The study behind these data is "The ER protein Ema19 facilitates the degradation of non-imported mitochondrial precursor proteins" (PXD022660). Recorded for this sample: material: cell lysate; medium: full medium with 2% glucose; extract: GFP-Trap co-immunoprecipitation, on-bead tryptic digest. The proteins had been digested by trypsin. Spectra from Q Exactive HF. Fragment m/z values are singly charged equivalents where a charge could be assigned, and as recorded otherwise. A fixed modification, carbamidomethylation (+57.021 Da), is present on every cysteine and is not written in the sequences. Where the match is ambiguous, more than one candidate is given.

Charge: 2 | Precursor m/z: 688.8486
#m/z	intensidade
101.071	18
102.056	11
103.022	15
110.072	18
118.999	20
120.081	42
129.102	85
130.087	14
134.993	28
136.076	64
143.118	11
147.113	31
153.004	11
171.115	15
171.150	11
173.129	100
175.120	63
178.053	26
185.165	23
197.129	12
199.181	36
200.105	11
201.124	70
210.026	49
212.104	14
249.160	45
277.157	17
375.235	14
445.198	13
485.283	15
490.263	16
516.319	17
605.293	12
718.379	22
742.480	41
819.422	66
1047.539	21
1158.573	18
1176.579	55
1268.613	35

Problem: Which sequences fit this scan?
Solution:
1. TVEDITIDDISR: 99%

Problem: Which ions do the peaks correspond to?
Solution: y1 175.120 | y3 375.235 | y4 490.263 | y5 605.293 | y6 718.379 | y7 819.422 | y9 1047.539 | y10 1176.579 | b2 201.124 | b4 445.198 | y10-H2O 1158.573 | a2 173.129 | immonium E 102.056

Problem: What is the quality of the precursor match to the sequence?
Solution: The error is -0.3 ppm, given a calculated m/z of 688.8488.

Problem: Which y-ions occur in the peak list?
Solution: y1, y3, y4, y5, y6, y7, y9 and y10.